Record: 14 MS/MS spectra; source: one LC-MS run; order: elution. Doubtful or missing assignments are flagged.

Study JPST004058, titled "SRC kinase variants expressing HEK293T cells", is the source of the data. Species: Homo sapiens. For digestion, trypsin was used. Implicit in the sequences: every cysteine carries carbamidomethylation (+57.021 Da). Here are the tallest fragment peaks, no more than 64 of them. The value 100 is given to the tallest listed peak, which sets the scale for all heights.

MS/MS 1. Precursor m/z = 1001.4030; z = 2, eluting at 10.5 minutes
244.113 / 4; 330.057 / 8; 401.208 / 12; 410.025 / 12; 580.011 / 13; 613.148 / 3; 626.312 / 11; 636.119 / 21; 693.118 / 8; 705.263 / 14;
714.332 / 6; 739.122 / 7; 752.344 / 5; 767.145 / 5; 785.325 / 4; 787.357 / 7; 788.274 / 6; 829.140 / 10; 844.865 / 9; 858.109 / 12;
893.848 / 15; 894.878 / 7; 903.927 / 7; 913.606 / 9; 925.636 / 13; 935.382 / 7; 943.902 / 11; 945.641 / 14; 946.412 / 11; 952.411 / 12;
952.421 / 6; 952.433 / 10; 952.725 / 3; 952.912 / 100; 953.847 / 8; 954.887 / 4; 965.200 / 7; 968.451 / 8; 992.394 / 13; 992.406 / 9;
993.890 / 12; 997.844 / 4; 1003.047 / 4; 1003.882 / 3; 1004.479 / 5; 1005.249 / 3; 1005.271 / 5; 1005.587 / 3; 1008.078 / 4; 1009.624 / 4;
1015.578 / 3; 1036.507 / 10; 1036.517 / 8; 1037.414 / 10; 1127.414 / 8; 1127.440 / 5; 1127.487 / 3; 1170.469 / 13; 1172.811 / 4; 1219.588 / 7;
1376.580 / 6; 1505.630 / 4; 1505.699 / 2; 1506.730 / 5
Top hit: NTPSQHSHS[+79.9663]IQHS[+79.9663]PER
Confidence: 0.40
Other candidates: NTPSQHS[+79.9663]HSIQHS[+79.9663]PER (prob. 0.35); NTPS[+79.9663]QHSHSIQHS[+79.9663]PER (prob. 0.10)
These differ only in where the modification sits.
Protein: Bcl-2-associated transcription factor 1 (BCLAF1, Q9NYF8)
Protein positions: 256-271
Fragment ions under the best match: 401.208 = y(3), 705.263 = y(5), 752.344 = b(7), 844.865 = y(14)-H3PO4^2, 893.848 = y(14)^2, 935.382 = y(15)-H2O^2, 946.412 = y(7), 952.411 = p-H3PO4^2, 992.394 = p-H2O^2, 1376.580 = y(11)-H3PO4

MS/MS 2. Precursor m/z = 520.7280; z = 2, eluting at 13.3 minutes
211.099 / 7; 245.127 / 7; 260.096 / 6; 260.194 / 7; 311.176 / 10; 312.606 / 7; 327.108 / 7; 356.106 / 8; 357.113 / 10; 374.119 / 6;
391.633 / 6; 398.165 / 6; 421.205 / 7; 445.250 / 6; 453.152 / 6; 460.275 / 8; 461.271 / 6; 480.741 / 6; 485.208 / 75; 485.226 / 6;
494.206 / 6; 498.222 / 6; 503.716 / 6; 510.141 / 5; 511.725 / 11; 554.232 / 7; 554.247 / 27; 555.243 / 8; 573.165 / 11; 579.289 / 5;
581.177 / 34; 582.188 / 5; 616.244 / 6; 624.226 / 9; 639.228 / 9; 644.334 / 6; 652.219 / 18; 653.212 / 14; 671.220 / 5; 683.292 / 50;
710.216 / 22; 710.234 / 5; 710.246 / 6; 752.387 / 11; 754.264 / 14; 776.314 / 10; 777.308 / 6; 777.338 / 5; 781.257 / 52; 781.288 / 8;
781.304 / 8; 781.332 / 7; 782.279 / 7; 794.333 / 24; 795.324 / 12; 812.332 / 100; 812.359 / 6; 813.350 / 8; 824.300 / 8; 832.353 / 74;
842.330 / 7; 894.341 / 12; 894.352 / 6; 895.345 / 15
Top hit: AHY[+79.9663]EAEIK
Confidence: 0.99
Other candidates: none
Monoisotopic mass: 1039.4376 Da
Matched intensity: 33%
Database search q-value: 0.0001
Protein: Glomulin (GLMN, Q92990)
Protein positions: 518-525
Fragment ions: 260.194 = y(2), 460.275 = y(4), 485.208 = y(7)^2, 510.141 = int(HY[+79.9663]E), 511.725 = p-H2O^2, 581.177 = b(4), 652.219 = b(5), 781.257 = b(6), 832.353 = y(6), 894.341 = b(7)

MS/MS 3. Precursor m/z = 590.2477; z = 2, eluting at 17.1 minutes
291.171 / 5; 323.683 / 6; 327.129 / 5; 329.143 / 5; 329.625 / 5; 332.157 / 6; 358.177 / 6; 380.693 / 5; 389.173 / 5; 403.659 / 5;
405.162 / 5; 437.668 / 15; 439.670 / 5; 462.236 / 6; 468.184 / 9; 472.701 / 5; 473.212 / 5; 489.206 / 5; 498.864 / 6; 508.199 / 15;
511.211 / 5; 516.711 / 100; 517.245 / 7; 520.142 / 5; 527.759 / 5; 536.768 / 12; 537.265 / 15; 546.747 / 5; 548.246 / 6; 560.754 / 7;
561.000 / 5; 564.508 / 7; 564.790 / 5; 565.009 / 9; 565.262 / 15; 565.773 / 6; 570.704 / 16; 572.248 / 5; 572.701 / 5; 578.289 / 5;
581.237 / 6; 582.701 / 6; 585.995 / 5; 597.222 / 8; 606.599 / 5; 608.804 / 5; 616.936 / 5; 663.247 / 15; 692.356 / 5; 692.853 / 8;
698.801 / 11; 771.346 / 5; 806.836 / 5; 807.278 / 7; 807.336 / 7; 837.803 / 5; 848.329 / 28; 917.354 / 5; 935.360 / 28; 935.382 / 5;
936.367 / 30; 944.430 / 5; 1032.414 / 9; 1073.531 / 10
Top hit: FPSGQY[+79.9663]ASSR
Confidence: 0.85
Other candidates: anything else (prob. 0.15)
Monoisotopic mass: 1178.4758 Da
Matched intensity: 43%
Protein: Homeobox protein Hox-B9 (HOXB9, P17482)
Protein positions: 28-37
Fragment ions: 332.157 = b(3), 468.184 = y(8)^2, 508.199 = y(9)-NH3^2, 516.711 = y(9)^2, 517.245 = b(5), 581.237 = p-H2O^2, 663.247 = y(5), 848.329 = y(7), 917.354 = y(8)-H2O, 935.360 = y(8), 936.367 = y(8) iso1, 1032.414 = y(9)

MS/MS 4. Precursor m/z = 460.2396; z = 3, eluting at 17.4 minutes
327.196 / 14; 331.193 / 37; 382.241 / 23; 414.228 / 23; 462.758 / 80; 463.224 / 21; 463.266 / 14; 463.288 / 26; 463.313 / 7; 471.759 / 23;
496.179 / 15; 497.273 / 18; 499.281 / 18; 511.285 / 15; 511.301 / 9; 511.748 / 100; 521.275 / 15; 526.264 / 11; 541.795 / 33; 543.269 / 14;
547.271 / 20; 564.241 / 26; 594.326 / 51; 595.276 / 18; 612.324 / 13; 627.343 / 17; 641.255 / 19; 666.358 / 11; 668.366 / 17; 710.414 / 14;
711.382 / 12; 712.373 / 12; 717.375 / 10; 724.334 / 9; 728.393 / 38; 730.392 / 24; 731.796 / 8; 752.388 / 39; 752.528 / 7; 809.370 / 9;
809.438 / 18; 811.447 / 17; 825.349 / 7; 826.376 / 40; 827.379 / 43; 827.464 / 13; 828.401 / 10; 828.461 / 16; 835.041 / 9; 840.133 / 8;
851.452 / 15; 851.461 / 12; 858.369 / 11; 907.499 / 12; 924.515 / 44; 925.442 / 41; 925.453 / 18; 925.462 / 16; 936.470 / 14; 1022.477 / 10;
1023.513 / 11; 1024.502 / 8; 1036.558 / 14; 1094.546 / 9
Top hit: VVSAPVGKET[+79.9663]PSK
Confidence: 0.90
Other candidates: VVSAPVGKETPS[+79.9663]K (prob. 0.10)
These differ only in where the modification sits.
Monoisotopic mass: 1377.6905 Da
Matched intensity: 43%
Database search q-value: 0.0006
Protein: Origin recognition complex subunit 2 (ORC2, Q13416)
Protein positions: 217-229
Fragment ions under the best match: 331.193 = y(3), 414.228 = y(4)-H3PO4, 462.758 = y(9)-H3PO4^2, 463.224 = y(8)^2, 496.179 = int(GKET[+79.9663]), 511.285 = int(PVGKE), 511.748 = y(9)^2, 541.795 = y(11)-H3PO4^2, 543.269 = y(5)-H3PO4, 547.271 = y(10)^2, 641.255 = y(5), 728.393 = y(7)-H3PO4, 826.376 = y(7), 827.464 = y(8)-H3PO4, 924.515 = y(9)-H3PO4, 925.442 = y(8), 1022.477 = y(9)

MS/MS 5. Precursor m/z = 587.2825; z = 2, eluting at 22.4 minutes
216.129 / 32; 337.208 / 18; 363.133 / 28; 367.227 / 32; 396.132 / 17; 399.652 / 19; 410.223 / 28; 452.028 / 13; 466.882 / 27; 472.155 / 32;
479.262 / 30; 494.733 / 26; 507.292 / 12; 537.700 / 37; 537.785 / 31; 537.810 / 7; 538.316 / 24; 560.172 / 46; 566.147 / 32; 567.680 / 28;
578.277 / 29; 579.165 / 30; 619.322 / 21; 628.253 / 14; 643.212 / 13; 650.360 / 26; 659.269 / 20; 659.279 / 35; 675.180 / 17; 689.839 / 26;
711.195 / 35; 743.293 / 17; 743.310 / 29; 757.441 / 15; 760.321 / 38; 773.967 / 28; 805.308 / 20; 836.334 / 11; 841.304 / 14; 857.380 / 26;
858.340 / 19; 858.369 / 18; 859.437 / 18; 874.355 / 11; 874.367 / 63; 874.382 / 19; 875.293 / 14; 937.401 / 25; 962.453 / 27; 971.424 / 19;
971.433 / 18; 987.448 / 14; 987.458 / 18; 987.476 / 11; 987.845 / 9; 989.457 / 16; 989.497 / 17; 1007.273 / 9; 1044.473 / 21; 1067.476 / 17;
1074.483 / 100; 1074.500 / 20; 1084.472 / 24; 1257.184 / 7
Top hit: VSLNTY[+79.9663]TPAK
Confidence: 0.99
Other candidates: none
Monoisotopic mass: 1172.5479 Da
Matched intensity: 20%
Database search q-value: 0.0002
Protein: Inositol hexakisphosphate and diphosphoinositol-pentakisphosphate kinase 2 (PPIP5K2, O43314)
Protein positions: 1179-1188
Fragment ions: 578.277 = p-H2O^2, 659.279 = y(5), 743.293 = y(6)-NH3, 760.321 = y(6), 874.367 = y(7), 987.458 = y(8), 1074.483 = y(9)

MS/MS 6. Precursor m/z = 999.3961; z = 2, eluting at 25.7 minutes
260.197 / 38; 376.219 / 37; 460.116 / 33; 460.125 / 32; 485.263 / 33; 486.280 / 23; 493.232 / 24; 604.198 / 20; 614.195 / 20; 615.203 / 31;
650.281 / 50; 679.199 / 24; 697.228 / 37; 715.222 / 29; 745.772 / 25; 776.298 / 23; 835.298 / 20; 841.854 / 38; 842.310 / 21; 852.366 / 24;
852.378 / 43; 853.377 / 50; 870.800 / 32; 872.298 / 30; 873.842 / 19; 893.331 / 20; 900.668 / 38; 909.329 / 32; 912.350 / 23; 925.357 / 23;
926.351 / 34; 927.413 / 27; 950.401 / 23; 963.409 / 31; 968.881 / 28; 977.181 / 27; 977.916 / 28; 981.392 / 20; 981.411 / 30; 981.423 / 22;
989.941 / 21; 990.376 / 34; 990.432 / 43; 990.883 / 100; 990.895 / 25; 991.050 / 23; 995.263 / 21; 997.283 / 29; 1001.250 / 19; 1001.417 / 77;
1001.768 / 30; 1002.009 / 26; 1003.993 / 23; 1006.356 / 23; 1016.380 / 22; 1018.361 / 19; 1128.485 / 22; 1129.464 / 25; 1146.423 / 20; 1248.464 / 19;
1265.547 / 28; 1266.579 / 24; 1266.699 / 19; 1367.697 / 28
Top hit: TY[+79.9663]DATTHFETTCDDIK
Confidence: 0.80
Other candidates: T[+79.9663]YDATTHFETTCDDIK (prob. 0.15)
These differ only in where the modification sits.
Protein: Rab GDP dissociation inhibitor beta (GDI2, P50395)
Protein positions: 403-418
Fragment ions under the best match: 260.197 = y(2), 460.116 = b(3), 614.195 = b(5)-H2O, 650.281 = y(5), 715.222 = b(6)-H2O, 745.772 = b(12)-H2O^2, 852.378 = y(7), 926.351 = b(15)^2, 950.401 = p-H3PO4^2, 963.409 = y(8)-H2O, 981.423 = y(8), 990.376 = p-H2O^2, 990.883 = p-NH3^2, 1128.485 = y(9), 1146.423 = b(9), 1265.547 = y(10)

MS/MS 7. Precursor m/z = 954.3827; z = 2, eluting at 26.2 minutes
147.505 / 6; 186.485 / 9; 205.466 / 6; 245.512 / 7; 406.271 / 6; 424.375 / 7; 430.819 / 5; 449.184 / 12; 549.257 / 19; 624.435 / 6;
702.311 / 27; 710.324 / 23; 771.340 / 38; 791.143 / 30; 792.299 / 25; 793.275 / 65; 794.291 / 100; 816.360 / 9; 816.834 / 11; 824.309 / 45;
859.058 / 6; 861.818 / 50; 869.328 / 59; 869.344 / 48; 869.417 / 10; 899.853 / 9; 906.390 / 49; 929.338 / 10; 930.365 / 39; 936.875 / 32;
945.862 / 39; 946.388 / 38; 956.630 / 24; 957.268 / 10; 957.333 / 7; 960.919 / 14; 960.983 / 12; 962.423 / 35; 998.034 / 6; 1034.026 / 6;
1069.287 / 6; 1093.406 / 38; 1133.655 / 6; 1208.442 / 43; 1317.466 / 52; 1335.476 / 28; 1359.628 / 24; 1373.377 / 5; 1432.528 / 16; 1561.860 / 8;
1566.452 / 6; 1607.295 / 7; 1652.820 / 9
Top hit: GICELENYHY[+79.9663]GEESK
Confidence: 0.55
Other candidates: GICELENY[+79.9663]HYGEESK (prob. 0.35); anything else (prob. 0.10)
These differ only in where the modification sits.
Protein: Cyclin-dependent kinase 2-interacting protein (CINP, Q9BW66)
Protein positions: 118-132
Fragment ions under the best match: 549.257 = y(5), 702.311 = b(6), 816.360 = b(7), 869.328 = y(13)^2, 929.338 = y(7), 945.862 = p-NH3^2, 1317.466 = y(10)-H2O, 1335.476 = y(10)

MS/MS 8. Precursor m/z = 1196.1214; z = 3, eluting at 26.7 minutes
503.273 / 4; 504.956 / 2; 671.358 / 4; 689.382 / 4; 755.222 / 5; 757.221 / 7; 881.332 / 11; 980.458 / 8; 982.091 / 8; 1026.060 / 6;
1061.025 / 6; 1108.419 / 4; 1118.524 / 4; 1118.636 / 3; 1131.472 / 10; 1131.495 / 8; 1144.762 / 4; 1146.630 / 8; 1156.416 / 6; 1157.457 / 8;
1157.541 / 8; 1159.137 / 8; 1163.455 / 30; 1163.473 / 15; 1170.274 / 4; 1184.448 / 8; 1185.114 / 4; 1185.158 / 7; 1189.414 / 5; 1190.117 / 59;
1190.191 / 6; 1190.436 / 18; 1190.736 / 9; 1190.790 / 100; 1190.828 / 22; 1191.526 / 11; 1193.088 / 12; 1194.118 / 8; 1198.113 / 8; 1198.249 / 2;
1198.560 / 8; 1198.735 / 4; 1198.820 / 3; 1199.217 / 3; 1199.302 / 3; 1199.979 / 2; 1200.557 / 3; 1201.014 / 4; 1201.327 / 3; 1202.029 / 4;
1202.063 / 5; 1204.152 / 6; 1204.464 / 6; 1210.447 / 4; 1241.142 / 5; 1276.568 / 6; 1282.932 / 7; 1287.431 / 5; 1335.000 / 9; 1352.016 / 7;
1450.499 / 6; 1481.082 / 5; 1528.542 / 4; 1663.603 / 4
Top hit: EGEET[+79.9663]EGSEEDDKENDKT[+79.9663]EEMPNDSVLENK
Confidence: 0.20
Other candidates: EGEET[+79.9663]EGS[+79.9663]EEDDKENDKTEEMPNDSVLENK (prob. 0.15); EGEET[+79.9663]EGSEEDDKENDKTEEMPNDS[+79.9663]VLENK (prob. 0.10); EGEETEGS[+79.9663]EEDDKENDKT[+79.9663]EEMPNDSVLENK (prob. 0.05); anything else (prob. 0.50)
These differ only in where the modification sits.
Fragment ions under the best match: 503.273 = y(4), 689.382 = y(6), 755.222 = b(6), 1163.455 = p-H3PO4^3, 1190.117 = p-H2O^3, 1190.436 = p-NH3^3, 1481.082 = y(25)^2, 1663.603 = b(28)^2

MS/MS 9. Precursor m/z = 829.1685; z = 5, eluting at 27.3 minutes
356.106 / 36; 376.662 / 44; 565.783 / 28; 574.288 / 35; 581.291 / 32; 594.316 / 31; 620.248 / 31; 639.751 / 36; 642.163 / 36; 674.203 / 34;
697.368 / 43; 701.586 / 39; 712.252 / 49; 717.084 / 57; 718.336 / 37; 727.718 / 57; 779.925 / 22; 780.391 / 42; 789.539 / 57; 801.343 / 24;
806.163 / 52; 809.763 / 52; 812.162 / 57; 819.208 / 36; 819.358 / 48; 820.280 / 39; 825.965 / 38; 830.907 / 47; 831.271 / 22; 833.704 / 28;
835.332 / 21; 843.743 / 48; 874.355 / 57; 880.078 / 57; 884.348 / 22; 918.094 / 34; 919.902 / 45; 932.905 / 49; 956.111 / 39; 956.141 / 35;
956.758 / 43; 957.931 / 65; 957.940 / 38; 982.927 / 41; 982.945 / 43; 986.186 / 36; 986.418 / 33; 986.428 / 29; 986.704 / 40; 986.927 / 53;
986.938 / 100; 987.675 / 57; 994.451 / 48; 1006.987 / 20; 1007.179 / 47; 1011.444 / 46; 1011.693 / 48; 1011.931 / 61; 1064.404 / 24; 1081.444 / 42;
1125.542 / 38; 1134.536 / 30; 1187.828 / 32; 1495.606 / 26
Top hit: VTVS[+79.9663]SDHEEVDNPEEKPEEEKEEVIDDQENLAHSR
Confidence: 0.25
Other candidates: VTVSS[+79.9663]DHEEVDNPEEKPEEEKEEVIDDQENLAHSR (prob. 0.25); VT[+79.9663]VSSDHEEVDNPEEKPEEEKEEVIDDQENLAHSR (prob. 0.10); anything else (prob. 0.40)
These differ only in where the modification sits.
Fragment ions under the best match: 639.751 = b(11)^2, 697.368 = y(6), 819.358 = y(14)-NH3^2, 874.355 = b(15)^2, 986.927 = b(17)^2, 1064.404 = b(9), 1125.542 = y(19)-NH3^2

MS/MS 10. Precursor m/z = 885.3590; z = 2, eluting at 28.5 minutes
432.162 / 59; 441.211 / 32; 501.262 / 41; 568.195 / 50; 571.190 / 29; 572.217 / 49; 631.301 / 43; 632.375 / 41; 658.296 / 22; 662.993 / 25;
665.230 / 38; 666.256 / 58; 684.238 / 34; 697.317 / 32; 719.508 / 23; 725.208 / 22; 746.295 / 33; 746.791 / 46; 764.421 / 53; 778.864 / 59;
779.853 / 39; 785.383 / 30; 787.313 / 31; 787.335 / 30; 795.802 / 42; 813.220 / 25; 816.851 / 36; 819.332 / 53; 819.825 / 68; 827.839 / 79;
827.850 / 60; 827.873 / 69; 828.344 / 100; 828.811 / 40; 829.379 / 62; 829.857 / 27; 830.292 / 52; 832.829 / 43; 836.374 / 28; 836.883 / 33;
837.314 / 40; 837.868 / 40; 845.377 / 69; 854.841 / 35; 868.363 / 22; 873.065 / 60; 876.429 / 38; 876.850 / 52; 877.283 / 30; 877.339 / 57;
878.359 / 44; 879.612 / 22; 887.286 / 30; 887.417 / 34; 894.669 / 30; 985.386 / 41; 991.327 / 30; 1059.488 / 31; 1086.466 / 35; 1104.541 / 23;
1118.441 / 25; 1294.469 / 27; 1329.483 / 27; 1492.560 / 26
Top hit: DQREEELGEY[+79.9663]YMK
Confidence: 0.90
Other candidates: none
Monoisotopic mass: 1768.7015 Da
Matched intensity: 21%
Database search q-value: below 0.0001
Protein: Transcription elongation factor SPT5 (SUPT5H, O00267)
Protein positions: 131-143
Fragment ions: 441.211 = y(3), 684.238 = y(4), 746.791 = b(11)^2, 787.313 = b(6), 819.332 = y(12)-NH3^2, 827.850 = y(12)^2, 828.344 = y(12)^2 iso1, 836.374 = p-H3PO4^2, 836.883 = p-H3PO4^2 iso1, 876.850 = p-NH3^2, 1086.466 = b(9), 1329.483 = b(10), 1492.560 = b(11)

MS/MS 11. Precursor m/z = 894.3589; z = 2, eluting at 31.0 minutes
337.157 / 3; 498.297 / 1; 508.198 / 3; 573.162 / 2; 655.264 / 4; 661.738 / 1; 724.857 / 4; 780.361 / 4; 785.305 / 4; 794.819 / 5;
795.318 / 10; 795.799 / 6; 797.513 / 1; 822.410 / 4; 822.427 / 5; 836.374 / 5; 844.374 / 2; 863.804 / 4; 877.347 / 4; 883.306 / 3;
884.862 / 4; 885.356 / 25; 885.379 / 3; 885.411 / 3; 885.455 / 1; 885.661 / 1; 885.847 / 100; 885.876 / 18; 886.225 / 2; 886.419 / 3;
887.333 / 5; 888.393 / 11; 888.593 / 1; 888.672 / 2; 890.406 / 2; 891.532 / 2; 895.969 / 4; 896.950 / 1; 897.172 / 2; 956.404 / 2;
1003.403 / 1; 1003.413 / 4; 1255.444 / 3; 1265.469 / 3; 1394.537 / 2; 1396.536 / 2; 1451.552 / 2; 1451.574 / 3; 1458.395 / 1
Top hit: QAHGMEMDY[+79.9663]EEVIR
Confidence: 0.90
Other candidates: none
Monoisotopic mass: 1786.7056 Da
Matched intensity: 57%
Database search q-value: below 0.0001
Protein: Syntaxin-binding protein 4 (STXBP4, Q6ZWJ1)
Protein positions: 362-375
Fragment ions: 337.157 = b(3), 498.297 = y(4)-H2O, 508.198 = b(5)-NH3, 785.305 = b(7), 794.819 = y(12)^2, 883.306 = b(8)-NH3, 885.356 = p-H2O^2, 885.847 = p-NH3^2, 888.393 = y(6), 1003.413 = y(7), 1394.537 = y(10), 1451.552 = y(11)

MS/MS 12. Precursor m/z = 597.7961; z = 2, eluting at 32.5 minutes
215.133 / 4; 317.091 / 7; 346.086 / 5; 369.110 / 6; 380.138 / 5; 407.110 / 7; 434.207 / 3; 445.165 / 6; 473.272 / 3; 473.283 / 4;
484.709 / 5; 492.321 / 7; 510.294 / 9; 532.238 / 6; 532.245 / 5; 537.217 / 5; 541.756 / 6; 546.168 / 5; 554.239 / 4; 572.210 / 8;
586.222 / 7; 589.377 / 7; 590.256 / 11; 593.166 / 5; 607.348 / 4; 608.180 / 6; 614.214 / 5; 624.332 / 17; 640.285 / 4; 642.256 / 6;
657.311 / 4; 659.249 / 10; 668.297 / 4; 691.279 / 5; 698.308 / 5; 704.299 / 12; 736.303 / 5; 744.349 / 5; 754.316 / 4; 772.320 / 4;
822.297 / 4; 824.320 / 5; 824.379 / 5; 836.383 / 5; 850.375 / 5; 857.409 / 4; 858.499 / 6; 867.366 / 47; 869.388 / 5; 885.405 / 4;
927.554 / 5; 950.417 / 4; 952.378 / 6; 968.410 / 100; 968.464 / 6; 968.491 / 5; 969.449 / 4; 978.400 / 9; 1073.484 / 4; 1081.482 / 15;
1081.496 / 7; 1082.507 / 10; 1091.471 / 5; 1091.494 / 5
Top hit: LLTY[+79.9663]NSLYK
Confidence: 0.95
Other candidates: none
Monoisotopic mass: 1193.5733 Da
Matched intensity: 42%
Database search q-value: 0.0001
Protein: Helicase MOV-10 (MOV10, Q9HCE1)
Protein positions: 706-714
Fragment ions: 484.709 = y(7)^2, 510.294 = y(4), 532.245 = y(8)-H2O^2, 572.210 = int(LTY[+79.9663]N), 624.332 = y(5), 754.316 = b(6)-H2O, 772.320 = b(6), 857.409 = a(7), 867.366 = y(6), 885.405 = b(7), 950.417 = y(7)-H2O, 968.410 = y(7), 1081.496 = y(8)

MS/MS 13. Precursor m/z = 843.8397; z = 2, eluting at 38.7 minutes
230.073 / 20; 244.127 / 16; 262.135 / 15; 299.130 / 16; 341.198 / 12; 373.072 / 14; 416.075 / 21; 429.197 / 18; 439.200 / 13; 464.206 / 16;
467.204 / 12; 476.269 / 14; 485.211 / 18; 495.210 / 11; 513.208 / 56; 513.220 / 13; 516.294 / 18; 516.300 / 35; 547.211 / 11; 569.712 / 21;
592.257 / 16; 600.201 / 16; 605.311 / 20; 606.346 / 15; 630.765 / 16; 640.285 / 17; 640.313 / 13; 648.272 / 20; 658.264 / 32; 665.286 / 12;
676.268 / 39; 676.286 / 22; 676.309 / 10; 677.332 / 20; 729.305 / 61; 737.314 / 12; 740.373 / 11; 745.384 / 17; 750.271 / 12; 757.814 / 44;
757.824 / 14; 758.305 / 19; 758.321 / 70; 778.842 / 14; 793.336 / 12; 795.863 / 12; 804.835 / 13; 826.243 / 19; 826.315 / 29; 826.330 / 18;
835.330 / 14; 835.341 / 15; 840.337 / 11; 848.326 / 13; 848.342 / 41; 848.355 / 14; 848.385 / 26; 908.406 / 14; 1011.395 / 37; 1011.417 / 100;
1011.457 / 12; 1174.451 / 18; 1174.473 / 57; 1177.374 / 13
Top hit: GDGPWYYY[+79.9663]ETIDK
Confidence: 0.99
Other candidates: none
Monoisotopic mass: 1685.6651 Da
Matched intensity: 45%
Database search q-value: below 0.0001
Protein: NADH dehydrogenase [ubiquinone] 1 beta subcomplex subunit 5, mitochondrial (NDUFB5, O43674)
Protein positions: 164-176
Fragment ions: 230.073 = b(3), 244.127 = y(2)-H2O, 262.135 = y(2), 476.269 = y(4), 485.211 = a(5), 513.208 = b(5), 605.311 = y(5), 648.272 = a(6), 658.264 = b(6)-H2O, 676.268 = b(6), 729.305 = y(10)^2, 757.814 = y(11)^2, 758.321 = y(11)^2 iso1, 835.330 = p-NH3^2, 848.342 = y(6), 1011.417 = y(7), 1174.473 = y(8)

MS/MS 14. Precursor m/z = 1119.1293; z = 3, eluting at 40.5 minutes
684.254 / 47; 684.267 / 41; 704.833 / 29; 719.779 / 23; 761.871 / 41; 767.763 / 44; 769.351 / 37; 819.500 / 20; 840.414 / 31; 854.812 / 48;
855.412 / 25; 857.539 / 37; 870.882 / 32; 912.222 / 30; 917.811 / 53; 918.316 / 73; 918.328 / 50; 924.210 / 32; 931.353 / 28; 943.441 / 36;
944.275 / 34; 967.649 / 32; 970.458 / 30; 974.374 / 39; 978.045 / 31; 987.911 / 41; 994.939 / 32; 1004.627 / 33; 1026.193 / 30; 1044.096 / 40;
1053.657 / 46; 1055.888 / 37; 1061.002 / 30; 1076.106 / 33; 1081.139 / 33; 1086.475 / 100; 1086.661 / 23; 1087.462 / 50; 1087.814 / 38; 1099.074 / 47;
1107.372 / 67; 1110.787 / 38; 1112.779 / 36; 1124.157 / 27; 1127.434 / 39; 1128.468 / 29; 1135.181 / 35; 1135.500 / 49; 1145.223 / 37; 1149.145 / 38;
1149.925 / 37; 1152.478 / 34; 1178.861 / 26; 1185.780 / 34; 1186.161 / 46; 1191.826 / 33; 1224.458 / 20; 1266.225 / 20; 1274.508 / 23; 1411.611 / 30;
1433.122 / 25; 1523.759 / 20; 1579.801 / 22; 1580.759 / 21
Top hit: DIDHETVVEEQIIGENSPPDY[+79.9663]SEY[+79.9663]MTGK
Confidence: 0.20
Other candidates: DIDHET[+79.9663]VVEEQIIGENSPPDY[+79.9663]SEYMTGK (prob. 0.10); DIDHETVVEEQIIGENS[+79.9663]PPDY[+79.9663]SEYMTGK (prob. 0.10); DIDHETVVEEQIIGENS[+79.9663]PPDYS[+79.9663]EYMTGK (prob. 0.10); anything else (prob. 0.50)
These differ only in where the modification sits.
Fragment ions under the best match: 704.833 = b(12)^2, 767.763 = y(12)^2, 917.811 = y(15)^2, 918.316 = y(15)^2 iso1, 974.374 = y(16)^2, 994.939 = b(18)-NH3^2, 1086.475 = p-H3PO4^3